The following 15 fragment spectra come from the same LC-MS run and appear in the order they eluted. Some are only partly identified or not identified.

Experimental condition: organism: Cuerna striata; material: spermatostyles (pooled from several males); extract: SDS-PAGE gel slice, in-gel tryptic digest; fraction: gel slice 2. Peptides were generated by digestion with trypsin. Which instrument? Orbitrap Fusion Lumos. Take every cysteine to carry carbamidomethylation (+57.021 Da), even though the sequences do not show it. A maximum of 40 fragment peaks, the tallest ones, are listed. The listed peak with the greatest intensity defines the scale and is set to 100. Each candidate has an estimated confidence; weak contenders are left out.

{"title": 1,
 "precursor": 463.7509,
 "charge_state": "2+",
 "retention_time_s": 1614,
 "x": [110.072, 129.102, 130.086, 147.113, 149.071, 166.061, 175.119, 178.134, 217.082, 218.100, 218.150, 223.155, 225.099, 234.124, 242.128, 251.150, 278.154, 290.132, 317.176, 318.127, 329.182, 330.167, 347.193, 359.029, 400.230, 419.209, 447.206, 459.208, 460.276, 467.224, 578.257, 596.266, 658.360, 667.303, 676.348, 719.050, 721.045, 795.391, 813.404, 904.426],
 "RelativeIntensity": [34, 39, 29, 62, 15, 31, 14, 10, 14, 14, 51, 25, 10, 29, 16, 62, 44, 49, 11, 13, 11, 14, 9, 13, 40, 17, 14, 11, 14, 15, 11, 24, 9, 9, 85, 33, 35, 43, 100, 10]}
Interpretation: LHSELEAK 99%
Fragment matches: {"147.113": "y1", "218.150": "y2", "347.193": "y3", "460.276": "y4", "676.348": "y6", "813.404": "y7", "251.150": "b2", "467.224": "b4", "129.102": "y1-H2O", "130.086": "y1-NH3", "329.182": "y3-H2O", "330.167": "y3-NH3", "795.391": "y7-H2O", "223.155": "a2", "217.082": "int. SE", "225.099": "int. HS", "459.208": "int. SELE", "110.072": "Imm-H"}

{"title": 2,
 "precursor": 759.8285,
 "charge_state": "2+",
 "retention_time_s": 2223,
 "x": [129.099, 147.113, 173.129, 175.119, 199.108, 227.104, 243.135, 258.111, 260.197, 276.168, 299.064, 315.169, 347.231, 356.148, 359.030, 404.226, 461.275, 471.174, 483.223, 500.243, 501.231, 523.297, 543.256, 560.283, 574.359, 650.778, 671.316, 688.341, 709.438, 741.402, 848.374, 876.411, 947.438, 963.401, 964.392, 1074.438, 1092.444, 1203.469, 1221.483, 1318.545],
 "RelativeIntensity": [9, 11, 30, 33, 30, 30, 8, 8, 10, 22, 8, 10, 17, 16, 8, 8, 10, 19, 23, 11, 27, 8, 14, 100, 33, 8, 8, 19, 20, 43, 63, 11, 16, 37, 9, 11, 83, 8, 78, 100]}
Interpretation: SIPEEDCQPSNSR 99%
Fragment matches: {"175.119": "y1", "560.283": "y5", "688.341": "y6", "848.374": "y7", "963.401": "y8", "1092.444": "y9", "1221.483": "y10", "1318.545": "y11", "543.256": "y5-NH3", "671.316": "y6-NH3", "1074.438": "y9-H2O", "1203.469": "y10-H2O", "173.129": "a2", "199.108": "int. PE-CO", "227.104": "int. PE", "356.148": "int. PEE", "471.174": "int. PEED"}

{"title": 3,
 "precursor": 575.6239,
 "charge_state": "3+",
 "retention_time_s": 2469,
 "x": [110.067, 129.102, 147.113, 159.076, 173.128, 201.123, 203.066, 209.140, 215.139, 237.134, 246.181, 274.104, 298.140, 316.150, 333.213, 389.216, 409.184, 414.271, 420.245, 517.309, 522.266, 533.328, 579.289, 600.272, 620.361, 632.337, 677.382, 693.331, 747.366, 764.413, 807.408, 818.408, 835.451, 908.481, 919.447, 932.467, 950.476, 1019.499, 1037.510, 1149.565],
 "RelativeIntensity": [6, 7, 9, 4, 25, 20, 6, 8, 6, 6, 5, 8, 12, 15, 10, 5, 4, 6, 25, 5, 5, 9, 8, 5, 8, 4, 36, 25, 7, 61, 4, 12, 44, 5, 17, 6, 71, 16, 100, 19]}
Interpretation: HVGDLGNITADDKGNAK 99%
Fragment matches: {"147.113": "y1", "389.216": "y4", "517.309": "y5", "632.337": "y6", "747.366": "y7", "818.408": "y8", "919.447": "y9", "237.134": "b2", "409.184": "b4", "522.266": "b5", "579.289": "b6", "693.331": "b7", "129.102": "y1-H2O", "201.123": "y2-NH3", "110.067": "b2-H2O++", "209.140": "a2"}
Apparently also in the isolation window: ISDASGSISSVK (2+, m/z 575.80): y2 246.181, b3 316.150, y3 333.213, y4 420.245, y5 533.328, y6 620.361, y7 677.382, y8 764.413, y9 835.451, y10 950.476, y11 1037.510

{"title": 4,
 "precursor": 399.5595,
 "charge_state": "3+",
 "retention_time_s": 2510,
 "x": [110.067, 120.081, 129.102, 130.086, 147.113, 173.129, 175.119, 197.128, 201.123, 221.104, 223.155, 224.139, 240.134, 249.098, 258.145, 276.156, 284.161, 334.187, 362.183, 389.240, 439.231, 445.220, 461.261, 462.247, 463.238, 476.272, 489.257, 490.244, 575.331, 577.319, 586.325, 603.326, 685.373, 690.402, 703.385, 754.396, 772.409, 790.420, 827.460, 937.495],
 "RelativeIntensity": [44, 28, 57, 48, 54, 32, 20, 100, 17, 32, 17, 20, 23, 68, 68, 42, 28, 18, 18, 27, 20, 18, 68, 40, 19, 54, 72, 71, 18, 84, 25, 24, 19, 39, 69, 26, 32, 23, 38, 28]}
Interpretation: QLQHITSLEK 99%
Fragment matches: {"147.113": "y1", "276.156": "y2", "389.240": "y3", "476.272": "y4", "577.319": "y5", "690.402": "y6", "827.460": "y7", "461.261": "b8++", "129.102": "y1-H2O", "130.086": "y1-NH3", "258.145": "y2-H2O", "224.139": "b2-H2O", "489.257": "b4-H2O", "490.244": "b4-NH3", "603.326": "b5-NH3", "703.385": "b6-H2O", "790.420": "b7-H2O", "173.129": "int. SL-CO", "201.123": "int. SL", "439.231": "int. HITS"}

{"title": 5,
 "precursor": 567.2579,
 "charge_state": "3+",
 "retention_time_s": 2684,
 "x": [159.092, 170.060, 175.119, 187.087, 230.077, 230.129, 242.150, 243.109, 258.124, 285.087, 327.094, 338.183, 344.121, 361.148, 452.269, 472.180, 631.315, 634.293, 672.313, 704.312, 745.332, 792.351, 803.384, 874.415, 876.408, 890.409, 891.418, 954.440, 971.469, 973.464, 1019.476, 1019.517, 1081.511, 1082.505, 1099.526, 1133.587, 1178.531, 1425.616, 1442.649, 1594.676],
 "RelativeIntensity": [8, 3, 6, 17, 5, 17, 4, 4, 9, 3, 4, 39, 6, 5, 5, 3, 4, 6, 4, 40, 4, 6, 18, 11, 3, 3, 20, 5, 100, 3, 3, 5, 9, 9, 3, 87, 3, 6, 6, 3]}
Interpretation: AWDNNQPAVHNDYR 98%
Fragment matches: {"175.119": "y1", "338.183": "y2", "704.312": "y5", "803.384": "y6", "874.415": "y7", "971.469": "y8", "1099.526": "y9", "1442.649": "y12", "258.124": "b2", "954.440": "y8-NH3", "1081.511": "y9-H2O", "1082.505": "y9-NH3", "1425.616": "y12-NH3", "230.129": "a2", "230.077": "int. DN", "243.109": "int. NQ", "344.121": "int. DNN", "472.180": "int. DNNQ", "634.293": "int. PAVHND", "159.092": "Imm-W"}

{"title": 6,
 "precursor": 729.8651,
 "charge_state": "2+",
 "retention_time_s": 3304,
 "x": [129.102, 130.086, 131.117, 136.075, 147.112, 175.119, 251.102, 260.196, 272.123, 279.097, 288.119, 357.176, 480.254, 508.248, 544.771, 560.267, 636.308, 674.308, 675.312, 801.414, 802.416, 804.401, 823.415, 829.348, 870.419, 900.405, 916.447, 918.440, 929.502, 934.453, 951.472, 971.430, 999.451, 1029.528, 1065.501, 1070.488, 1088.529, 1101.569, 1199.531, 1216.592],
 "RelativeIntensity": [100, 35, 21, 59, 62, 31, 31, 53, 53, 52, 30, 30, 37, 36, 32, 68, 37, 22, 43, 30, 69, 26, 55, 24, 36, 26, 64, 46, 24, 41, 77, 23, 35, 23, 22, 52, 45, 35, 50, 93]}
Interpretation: VGDVHQSFEAELK 99%
Fragment matches: {"147.112": "y1", "260.196": "y2", "823.415": "y7", "951.472": "y8", "1088.529": "y9", "544.771": "y9++", "272.123": "b3", "508.248": "b5", "636.308": "b6", "999.451": "b9", "1070.488": "b10", "1199.531": "b11", "130.086": "y1-NH3", "934.453": "y8-NH3", "129.102": "a2", "480.254": "a5"}

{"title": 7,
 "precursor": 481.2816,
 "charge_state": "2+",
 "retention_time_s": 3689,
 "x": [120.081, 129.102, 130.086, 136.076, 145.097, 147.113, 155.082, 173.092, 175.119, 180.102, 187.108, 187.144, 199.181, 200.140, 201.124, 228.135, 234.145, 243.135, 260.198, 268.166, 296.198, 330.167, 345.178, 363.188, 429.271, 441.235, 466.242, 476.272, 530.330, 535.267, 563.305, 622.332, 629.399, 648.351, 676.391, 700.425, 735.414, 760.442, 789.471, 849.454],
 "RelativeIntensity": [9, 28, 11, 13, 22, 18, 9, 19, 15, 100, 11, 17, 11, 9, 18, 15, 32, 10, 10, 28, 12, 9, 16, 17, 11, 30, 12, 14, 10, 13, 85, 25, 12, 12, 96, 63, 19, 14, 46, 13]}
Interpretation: ATILSLESK 99%
Fragment matches: {"147.113": "y1", "234.145": "y2", "363.188": "y3", "476.272": "y4", "563.305": "y5", "676.391": "y6", "789.471": "y7", "173.092": "b2", "129.102": "y1-H2O", "130.086": "y1-NH3", "345.178": "y3-H2O", "155.082": "b2-H2O", "268.166": "b3-H2O", "145.097": "a2", "201.124": "int. LS", "243.135": "int. LE", "330.167": "int. SLE"}
Apparently also in the isolation window: INLGVGAYR (2+, m/z 481.77): y1 175.119, b2 228.135, y4 466.242, y6 622.332, y7 735.414, y8 849.454

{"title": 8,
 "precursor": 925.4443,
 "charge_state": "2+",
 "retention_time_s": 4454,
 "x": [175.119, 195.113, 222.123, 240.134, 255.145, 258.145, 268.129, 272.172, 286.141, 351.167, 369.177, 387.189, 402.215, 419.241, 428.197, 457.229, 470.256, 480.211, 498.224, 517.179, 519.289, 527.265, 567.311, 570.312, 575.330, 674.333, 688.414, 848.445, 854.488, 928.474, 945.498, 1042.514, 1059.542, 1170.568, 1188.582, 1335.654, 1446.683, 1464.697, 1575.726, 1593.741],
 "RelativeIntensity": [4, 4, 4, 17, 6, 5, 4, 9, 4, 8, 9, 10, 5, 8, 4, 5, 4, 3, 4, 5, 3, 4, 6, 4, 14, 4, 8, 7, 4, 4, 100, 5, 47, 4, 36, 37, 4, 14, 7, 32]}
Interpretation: LTYEELQNETDIPER 55%; ERNKENSINTNYDPR 5%
Different peptides fit this precursor.
Fragment matches for the first candidate: {"175.119": "y1"}
Apparently also in the isolation window: EKEEFENPCLGVFPR (2+, m/z 925.94): b2 258.145, y2 272.172, b3 387.189, y3 419.241, y5 575.330, y6 688.414, y7 848.445, y8 945.498, y9 1059.542, y10 1188.582, y11 1335.654, y12 1464.697, y13 1593.741

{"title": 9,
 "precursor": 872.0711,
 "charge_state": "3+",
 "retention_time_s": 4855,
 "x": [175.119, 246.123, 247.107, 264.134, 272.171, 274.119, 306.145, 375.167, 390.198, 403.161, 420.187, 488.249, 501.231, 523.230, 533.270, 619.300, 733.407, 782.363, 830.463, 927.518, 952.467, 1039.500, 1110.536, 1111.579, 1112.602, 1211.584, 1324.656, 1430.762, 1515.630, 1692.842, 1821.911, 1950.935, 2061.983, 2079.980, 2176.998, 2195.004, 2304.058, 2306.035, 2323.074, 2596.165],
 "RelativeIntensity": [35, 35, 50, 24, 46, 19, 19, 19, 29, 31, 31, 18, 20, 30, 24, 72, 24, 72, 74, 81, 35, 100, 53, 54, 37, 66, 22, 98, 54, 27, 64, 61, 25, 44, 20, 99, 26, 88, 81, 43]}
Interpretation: QYQDEEEFDRYPSPPWFKPR 99%
Fragment matches: {"175.119": "y1", "272.171": "y2", "733.407": "y5", "830.463": "y6", "927.518": "y7", "1430.762": "y11", "1692.842": "y13", "1821.911": "y14", "1950.935": "y15", "2079.980": "y16", "2195.004": "y17", "2323.074": "y18", "420.187": "b3", "2061.983": "y16-H2O", "2176.998": "y17-H2O", "2306.035": "y18-NH3", "274.119": "b2-H2O", "403.161": "b3-NH3", "264.134": "a2"}
Apparently also in the isolation window: TGFNLTASGIYTQNEK (2+, m/z 872.43): b3 306.145, y3 390.198, b5 533.270, y5 619.300, y6 782.363, y8 952.467, y9 1039.500, y10 1110.536, y11 1211.584

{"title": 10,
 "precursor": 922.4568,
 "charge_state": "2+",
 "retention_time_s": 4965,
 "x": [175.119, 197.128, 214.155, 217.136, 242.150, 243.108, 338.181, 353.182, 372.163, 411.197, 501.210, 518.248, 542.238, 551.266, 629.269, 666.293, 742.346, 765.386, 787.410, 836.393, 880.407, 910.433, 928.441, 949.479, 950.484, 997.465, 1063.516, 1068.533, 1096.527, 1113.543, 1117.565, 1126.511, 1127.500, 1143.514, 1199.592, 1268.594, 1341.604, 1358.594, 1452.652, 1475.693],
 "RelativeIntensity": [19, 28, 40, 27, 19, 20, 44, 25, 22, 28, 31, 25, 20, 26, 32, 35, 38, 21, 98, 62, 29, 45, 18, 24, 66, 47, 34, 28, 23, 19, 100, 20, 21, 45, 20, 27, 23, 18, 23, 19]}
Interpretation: QIQENNPALGIDCMLK 90%
Fragment matches: {"551.266": "y4", "666.293": "y5", "836.393": "y7", "949.479": "y8", "1117.565": "y10", "242.150": "b2", "353.182": "b3-NH3", "214.155": "a2"}

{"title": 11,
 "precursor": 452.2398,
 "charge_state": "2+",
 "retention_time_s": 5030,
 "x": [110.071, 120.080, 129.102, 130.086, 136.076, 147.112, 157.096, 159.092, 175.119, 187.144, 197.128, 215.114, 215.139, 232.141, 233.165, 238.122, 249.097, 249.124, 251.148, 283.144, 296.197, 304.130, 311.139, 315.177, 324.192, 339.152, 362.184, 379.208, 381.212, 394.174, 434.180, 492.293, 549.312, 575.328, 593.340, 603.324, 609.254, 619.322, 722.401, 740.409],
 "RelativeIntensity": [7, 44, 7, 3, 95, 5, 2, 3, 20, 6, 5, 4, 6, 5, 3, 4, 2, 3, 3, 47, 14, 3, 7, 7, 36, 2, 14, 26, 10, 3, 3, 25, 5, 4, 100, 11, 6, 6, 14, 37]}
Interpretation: YFTLFGR 99%
Fragment matches: {"175.119": "y1", "232.141": "y2", "379.208": "y3", "492.293": "y4", "593.340": "y5", "740.409": "y6", "311.139": "b2", "215.114": "y2-NH3", "362.184": "y3-NH3", "575.328": "y5-H2O", "722.401": "y6-H2O", "394.174": "b3-H2O", "283.144": "a2", "187.144": "int. TL-CO", "197.128": "int. TL-H2O", "215.139": "int. TL", "249.124": "int. FT", "120.080": "Imm-F", "136.076": "Imm-Y"}

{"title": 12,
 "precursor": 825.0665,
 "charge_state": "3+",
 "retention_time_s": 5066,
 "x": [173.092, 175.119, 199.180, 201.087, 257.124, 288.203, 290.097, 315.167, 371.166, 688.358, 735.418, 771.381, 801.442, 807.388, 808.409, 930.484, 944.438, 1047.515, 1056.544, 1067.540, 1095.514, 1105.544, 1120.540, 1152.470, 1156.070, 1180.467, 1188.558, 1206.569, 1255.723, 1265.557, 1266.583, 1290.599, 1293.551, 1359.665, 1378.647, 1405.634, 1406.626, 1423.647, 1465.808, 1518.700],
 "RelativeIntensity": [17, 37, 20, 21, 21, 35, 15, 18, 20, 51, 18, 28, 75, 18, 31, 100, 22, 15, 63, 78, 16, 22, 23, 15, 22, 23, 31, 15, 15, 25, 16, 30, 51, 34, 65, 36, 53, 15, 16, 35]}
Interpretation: YTEDEEREQILHELAAEELR 90%
Fragment matches: {"175.119": "y1", "288.203": "y2", "688.358": "y6", "801.442": "y7", "930.484": "y8", "1067.540": "y9", "1180.467": "b9", "1293.551": "b10", "1406.626": "b11", "1152.470": "a9", "1265.557": "a10", "1378.647": "a11"}

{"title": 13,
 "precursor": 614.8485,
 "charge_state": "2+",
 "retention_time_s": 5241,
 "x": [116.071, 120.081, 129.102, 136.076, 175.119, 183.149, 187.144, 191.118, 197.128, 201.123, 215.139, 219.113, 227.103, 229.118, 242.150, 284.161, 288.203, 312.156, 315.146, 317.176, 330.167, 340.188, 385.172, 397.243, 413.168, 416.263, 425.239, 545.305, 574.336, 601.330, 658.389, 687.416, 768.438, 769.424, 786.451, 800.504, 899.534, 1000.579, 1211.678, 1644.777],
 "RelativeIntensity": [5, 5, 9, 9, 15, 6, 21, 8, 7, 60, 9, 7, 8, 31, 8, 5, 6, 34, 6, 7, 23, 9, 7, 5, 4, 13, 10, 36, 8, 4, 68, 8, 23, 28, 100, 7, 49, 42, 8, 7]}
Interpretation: DLTLQIEQLR 99%
Fragment matches: {"175.119": "y1", "288.203": "y2", "416.263": "y3", "545.305": "y4", "658.389": "y5", "786.451": "y6", "899.534": "y7", "1000.579": "y8", "229.118": "b2", "330.167": "b3", "768.438": "y6-H2O", "769.424": "y6-NH3", "312.156": "b3-H2O", "425.239": "b4-H2O", "201.123": "a2", "187.144": "int. LT-CO", "197.128": "int. LT-H2O", "215.139": "int. LT", "242.150": "int. LQ"}

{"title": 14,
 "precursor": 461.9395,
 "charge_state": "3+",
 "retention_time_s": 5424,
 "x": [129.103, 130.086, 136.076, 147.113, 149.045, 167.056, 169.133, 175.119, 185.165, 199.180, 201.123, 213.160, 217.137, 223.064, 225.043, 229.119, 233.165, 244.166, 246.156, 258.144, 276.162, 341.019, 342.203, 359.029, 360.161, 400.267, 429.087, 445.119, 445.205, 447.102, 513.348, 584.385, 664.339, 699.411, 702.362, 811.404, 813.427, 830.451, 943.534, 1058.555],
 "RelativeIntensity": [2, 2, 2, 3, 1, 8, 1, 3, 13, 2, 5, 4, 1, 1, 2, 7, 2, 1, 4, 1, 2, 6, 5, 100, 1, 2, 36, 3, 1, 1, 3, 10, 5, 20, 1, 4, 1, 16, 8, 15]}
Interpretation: VIIDLMDAIRPK 99%
Fragment matches: {"147.113": "y1", "244.166": "y2", "400.267": "y3", "513.348": "y4", "584.385": "y5", "699.411": "y6", "830.451": "y7", "943.534": "y8", "1058.555": "y9", "213.160": "b2", "129.103": "y1-H2O", "130.086": "y1-NH3", "813.427": "y7-NH3", "185.165": "a2", "342.203": "int. IID"}

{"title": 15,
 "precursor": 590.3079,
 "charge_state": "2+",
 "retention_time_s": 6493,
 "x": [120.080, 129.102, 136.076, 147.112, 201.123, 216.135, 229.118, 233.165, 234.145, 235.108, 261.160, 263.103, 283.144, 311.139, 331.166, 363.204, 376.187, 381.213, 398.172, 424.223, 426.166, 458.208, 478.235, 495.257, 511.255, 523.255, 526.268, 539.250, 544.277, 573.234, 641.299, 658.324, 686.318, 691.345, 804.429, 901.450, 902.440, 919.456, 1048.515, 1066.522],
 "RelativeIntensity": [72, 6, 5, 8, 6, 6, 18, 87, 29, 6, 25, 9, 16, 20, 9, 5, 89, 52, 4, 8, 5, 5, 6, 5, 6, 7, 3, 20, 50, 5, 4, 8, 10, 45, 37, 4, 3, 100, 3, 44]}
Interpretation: LFDLFYFSK 99%
Fragment matches: {"147.112": "y1", "234.145": "y2", "381.213": "y3", "544.277": "y4", "691.345": "y5", "804.429": "y6", "919.456": "y7", "1066.522": "y8", "261.160": "b2", "376.187": "b3", "129.102": "y1-H2O", "216.135": "y2-H2O", "363.204": "y3-H2O", "526.268": "y4-H2O", "901.450": "y7-H2O", "1048.515": "y8-H2O", "233.165": "a2", "201.123": "int. DL-CO", "229.118": "int. DL", "235.108": "int. FS", "263.103": "int. FD", "283.144": "int. FY-CO", "311.139": "int. FY", "398.172": "int. YFS", "424.223": "int. LFY", "458.208": "int. FYF", "523.255": "int. FDLF", "539.250": "int. DLFY", "120.080": "Imm-F", "136.076": "Imm-Y"}